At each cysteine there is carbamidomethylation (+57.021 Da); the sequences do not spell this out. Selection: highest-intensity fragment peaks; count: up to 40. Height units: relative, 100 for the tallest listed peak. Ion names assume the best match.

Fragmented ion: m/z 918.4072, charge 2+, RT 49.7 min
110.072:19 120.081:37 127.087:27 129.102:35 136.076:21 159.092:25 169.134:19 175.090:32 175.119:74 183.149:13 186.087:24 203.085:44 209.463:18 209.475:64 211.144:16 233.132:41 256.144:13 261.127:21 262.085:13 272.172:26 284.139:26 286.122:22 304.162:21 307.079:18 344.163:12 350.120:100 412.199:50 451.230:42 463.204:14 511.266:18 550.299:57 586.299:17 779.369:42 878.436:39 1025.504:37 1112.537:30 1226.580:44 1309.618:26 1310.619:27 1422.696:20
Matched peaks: 175.119 [y1 +R], 304.162 [y2 +E], 451.230 [y3 +F], 550.299 [y4 +V], 779.369 [y6 +ND], 878.436 [y7 +V], 1025.504 [y8 +F], 1112.537 [y9 +S], 1226.580 [y10 +N], 203.085 [b2 +AM], 350.120 [b3 +M[+15.9949]], 463.204 [b4 +I], 1309.618 [y11-CH4SO], 1422.696 [y12-CH4SO], 286.122 [b3-CH4SO], 175.090 [a2], 233.132 [M[+15.9949]I-CO internal], 261.127 [M[+15.9949]I internal], 262.085 [M[+15.9949]N internal], 120.081 [imm(F)], 1310.619 [y11-CH4SO isotope]
Call: AMM[+15.9949]IM[+15.9949]NSFVNDVFER 98%
Error: -2.9 ppm
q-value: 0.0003
Measured neutral mass: 1834.800 Da
Residues the ladder does not order: A1-M2, N10-D11

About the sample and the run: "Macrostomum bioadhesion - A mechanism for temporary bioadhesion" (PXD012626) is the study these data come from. The analysed material came from Macrostomum lignano. The sample: strain: DV1. For digestion, trypsin was used. Instrument = Q Exactive; fragmentation = HCD.